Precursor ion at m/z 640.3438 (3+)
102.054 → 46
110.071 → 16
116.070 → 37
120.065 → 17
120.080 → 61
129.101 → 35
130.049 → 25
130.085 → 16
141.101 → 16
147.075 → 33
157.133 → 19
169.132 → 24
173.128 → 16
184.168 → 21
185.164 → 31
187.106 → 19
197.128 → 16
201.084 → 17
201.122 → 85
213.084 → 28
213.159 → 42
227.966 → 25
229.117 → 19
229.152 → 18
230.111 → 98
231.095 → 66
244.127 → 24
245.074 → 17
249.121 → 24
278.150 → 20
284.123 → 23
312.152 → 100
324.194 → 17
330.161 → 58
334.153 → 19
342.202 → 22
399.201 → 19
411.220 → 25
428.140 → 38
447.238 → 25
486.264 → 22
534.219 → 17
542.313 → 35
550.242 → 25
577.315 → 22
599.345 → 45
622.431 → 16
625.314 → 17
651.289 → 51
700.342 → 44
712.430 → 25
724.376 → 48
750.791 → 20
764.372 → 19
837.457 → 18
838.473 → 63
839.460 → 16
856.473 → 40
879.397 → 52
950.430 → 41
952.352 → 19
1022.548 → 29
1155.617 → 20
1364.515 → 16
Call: RLTDLLGSLADLTSGSGDK (prob. 99%)
Modifications: none | Theoretical neutral mass: 1918.0007 Da | Cleavages seen: 9 of 18 | Protein: F420-0--gamma-glutamyl ligase (GXM18_10385, A0ABX6J6Y8) | Organism: Blautia producta | Neutral mass: 1918.010 Da
Ion assignments: 550.242 -> y6, 651.289 -> y7, 764.372 -> y8, 879.397 -> y9, 950.430 -> y10, 486.264 -> b4, 599.345 -> b5, 712.430 -> b6, 856.473 -> b8, 1155.617 -> b11, 129.101 -> y1-H2O, 130.085 -> y1-NH3, 244.127 -> y2-H2O, 838.473 -> b8-H2O, 839.460 -> b8-NH3, 312.152 -> int LTD-H2O, 330.161 -> int LTD

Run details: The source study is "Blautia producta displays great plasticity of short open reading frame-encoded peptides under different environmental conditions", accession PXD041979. The sample was taken from Blautia producta ATCC 27340 = DSM 2950. Cells were lysed by freeze-thaw in guanidine buffer. Large proteins were depleted by ACN precipitation with NaCl/TFA (acidic) or TEAB (basic). Samples were trypsin-digested for bottom-up C18 nanoLC-MS/MS (Q Exactive Plus, DDA HCD) or run intact by top-down C4 LC-FAIMS-MS/MS (Orbitrap Fusion Lumos). Sample details: strain: DSM 2950; genome: CP039126; material: cells; time: exponential phase; medium: YCFA; extract: low-molecular-weight fraction, basic depletion (ACN/TEAB). The peptides come from proteins digested with trypsin. The technique used to fragment the peptides was HCD.